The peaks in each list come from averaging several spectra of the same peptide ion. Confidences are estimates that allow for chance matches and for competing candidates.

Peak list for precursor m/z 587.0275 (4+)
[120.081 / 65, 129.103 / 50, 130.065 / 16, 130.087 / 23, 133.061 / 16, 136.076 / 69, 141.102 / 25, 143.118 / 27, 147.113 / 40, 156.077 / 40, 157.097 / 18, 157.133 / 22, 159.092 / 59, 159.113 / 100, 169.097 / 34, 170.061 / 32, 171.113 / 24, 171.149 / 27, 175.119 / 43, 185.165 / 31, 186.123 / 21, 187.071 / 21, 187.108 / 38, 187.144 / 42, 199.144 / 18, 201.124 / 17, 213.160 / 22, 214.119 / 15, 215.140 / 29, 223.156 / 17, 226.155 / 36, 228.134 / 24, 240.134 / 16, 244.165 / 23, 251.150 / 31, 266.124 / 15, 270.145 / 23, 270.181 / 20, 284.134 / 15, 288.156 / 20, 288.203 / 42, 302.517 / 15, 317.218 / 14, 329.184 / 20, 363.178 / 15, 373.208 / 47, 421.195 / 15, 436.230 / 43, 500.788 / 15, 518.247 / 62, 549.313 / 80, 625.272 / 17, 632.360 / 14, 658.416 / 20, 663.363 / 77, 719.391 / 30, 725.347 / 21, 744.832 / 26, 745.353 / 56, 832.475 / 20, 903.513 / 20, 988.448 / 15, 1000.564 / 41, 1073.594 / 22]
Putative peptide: SVTLNVDQPAATC(+57.02)WFHPHQH, 90%
Chemical formula: C104H149N31O30S | Calculated monoisotopic mass: 2344.0807 Da | Intensity explained: 30% | Bond coverage: 9 of 19 | Organism: Escherichia coli
Peak labels:
Imm-F	120.081
y1	156.077
Imm-W	159.092
a2	159.113
b2-H2O	169.097
b2	187.108
internal PAA	240.134
y2-H2O	266.124
b3-H2O	270.145
y2	284.134
b3	288.156
internal TLN	329.184
internal PHQ	363.178
y3	421.195
y4	518.247
y9++	625.272
y12++	744.832
y7	988.448

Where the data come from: The sample was sourced from Escherichia coli. Precursors were fragmented using HCD.